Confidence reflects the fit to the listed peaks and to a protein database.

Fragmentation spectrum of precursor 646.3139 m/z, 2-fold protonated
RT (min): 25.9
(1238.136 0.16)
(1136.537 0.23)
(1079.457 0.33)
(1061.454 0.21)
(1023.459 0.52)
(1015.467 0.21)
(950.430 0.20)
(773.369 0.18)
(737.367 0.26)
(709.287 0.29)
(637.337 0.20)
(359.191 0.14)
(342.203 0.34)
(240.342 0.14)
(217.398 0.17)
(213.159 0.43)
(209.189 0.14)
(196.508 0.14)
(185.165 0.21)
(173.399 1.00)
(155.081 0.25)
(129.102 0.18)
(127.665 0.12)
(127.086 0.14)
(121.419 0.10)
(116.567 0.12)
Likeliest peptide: LVELQEEM[Oxidation]ER
Probability: 0.65
Competing matches: none of these 0.35
Labelled peaks: a_2 (185.165); b_2 (213.159); b_3 (342.203); y_5 (709.287); y_7 (950.430); y_8-CH4SO (1015.467); y_8-H2O (1061.454); y_8 (1079.457)

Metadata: Taxonomy: Ferrimicrobium acidiphilum DSM 19497. Sample conditions: run type: fraction series; strain: DSM 19497; material: cells; fraction: basic reverse phase fraction 03. Protein cleavage by trypsin. Peptides were fragmented with HCD and the spectra were recorded on Orbitrap Fusion.